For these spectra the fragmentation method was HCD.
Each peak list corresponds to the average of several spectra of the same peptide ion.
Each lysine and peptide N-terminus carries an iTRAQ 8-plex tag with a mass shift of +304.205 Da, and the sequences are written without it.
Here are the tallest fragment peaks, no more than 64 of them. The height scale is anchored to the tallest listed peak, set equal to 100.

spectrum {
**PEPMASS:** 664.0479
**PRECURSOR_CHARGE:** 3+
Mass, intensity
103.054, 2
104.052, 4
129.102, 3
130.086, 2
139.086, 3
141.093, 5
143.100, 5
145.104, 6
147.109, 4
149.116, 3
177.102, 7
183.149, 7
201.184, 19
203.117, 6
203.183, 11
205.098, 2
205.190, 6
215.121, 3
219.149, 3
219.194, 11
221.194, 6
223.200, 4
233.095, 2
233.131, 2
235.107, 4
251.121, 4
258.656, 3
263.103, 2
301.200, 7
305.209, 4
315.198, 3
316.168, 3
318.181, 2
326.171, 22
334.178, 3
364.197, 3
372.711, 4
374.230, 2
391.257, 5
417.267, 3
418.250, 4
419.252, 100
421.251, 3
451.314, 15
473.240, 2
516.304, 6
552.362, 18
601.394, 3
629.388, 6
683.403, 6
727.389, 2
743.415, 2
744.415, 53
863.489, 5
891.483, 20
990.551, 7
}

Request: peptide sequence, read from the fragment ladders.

Precursor record: m/z 664.0479 | charge 3+ | neutral mass 1989.122 Da.

Stepping through the y ions from the C-terminus, beginning from water plus a proton (19.018):
y1 451.314: +432.296 = K(+304.21)
y2 552.362: +101.048 = T
y3 683.403: +131.041 = M
Remaining mass between the last y ion and MH+: 1306.73 = a gap of unknown composition

With a proton (1.007) as the starting point, the b ladder from the N-terminus reads:
b1 419.252: +418.245 = N with the terminal +304.21
b2 516.304: +97.052 = P
b3 629.388: +113.084 = L/I
b4 744.415: +115.027 = D
b5 891.483: +147.068 = F
b6 990.551: +99.068 = V

From b 990.551, y 683.403 and the neutral mass: 317.18 = a gap of unknown composition

Partial sequence: NPLDFV[317.18]MTK. L stands for leucine or isoleucine, which have the same mass.

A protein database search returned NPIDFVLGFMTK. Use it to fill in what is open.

317.18 Da is LGF, whose residues add up to 317.174.
Total: 1989.122 Da calculated, 1989.122 Da from the precursor.

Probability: 99%
What each peak is: 104.052 (immonium M); 177.102 (int. GF-CO); 205.098 (int. GF); 233.095 (int. MT); 235.107 (int. DF-CO); 263.103 (int. DF); 305.209 (whole tag); 318.181 (int. LGF); 326.171 (int. PID); 391.257 (a1+); 419.252 (b1+); 451.314 (y1+); 473.240 (int. PIDF); 516.304 (b2+); 552.362 (y2+); 601.394 (a3+); 629.388 (b3+); 683.403 (y3+); 727.389 (b4-NH3+); 744.415 (b4+); 863.489 (a5+); 891.483 (b5+); 990.551 (b6+)